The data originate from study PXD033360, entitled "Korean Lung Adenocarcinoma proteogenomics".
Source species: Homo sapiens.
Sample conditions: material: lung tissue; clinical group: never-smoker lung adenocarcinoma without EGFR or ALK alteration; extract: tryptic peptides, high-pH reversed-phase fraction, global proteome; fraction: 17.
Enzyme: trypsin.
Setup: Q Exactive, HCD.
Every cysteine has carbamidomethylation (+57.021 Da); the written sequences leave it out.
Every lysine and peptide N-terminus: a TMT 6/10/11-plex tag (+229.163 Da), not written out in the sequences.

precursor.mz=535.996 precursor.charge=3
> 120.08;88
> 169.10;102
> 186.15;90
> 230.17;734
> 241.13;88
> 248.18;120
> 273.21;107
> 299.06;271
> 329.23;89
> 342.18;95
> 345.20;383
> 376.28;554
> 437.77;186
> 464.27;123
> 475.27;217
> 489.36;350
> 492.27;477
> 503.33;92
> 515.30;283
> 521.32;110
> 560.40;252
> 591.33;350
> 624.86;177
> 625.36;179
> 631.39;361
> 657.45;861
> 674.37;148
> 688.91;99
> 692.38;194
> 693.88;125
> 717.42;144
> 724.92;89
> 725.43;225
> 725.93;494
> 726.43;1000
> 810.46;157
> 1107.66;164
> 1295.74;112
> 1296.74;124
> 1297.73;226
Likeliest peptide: DFVTTRPALK (confidence 99%)
Mods: only the fixed ones
Chemical formula: C68[13C]8H126N16[15N]2O19
Monoisotopic mass: 1604.9656 Da
Intensity explained: 53%
Backbone bonds with an ion: 8 of 9
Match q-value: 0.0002
Protein match: LINE-1 retrotransposable element ORF1 protein (L1RE1, Q9UN81)
Neutral mass: 1604.966 Da
Residues the ladder does not order: T5-R6
Interpreted peaks:
* 120.08 = F immonium
* 169.10 = int(PA)
* 230.17 = cleaved tag
* 329.23 = y4++
* 345.20 = b1
* 376.28 = y1
* 464.27 = a2
* 475.27 = b6++
* 489.36 = y2
* 492.27 = b2
* 560.40 = y3
* 591.33 = b3
* 631.39 = y9++
* 657.45 = y4
* 674.37 = b4-H2O
* 692.38 = b4